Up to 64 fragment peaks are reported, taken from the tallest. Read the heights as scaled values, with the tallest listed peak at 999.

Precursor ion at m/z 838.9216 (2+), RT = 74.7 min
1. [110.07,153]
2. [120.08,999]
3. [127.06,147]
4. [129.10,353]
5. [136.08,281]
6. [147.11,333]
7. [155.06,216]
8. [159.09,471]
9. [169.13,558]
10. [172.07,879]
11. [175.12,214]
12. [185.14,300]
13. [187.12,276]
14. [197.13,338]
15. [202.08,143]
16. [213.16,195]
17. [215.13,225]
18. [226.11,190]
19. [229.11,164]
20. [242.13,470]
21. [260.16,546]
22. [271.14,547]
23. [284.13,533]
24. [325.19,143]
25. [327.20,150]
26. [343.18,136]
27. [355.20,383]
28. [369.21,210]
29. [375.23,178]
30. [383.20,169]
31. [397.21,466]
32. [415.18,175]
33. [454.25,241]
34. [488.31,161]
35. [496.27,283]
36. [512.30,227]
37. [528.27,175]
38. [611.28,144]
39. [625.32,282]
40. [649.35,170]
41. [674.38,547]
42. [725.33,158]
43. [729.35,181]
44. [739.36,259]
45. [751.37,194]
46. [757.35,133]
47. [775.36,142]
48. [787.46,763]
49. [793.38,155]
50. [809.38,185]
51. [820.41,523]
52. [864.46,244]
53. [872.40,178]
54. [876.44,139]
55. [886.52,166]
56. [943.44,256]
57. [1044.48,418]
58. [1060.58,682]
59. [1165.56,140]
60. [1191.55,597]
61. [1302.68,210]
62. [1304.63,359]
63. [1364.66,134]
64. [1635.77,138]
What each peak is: 120.08 = F immonium, 129.10 = y1-H2O, 136.08 = Y immonium, 355.20 = b4-H2O, 611.28 = y4, 725.33 = y5, 751.37 = y12-NH3 2+, 872.40 = y6, 943.44 = y7, 1044.48 = y8, 1191.55 = y9, 1304.63 = y10
Call: SATILFTAFNDYWK
Conf.: high, 99%
Modifications: none
Formula: C81H113N17O22
Calculated mass: 1675.8246 Da
Precursor error: +2.4 ppm
Backbone bonds with an ion: 7 of 13
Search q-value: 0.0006
Termini: one end was not made by the enzyme

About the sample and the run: Protease used: trypsin.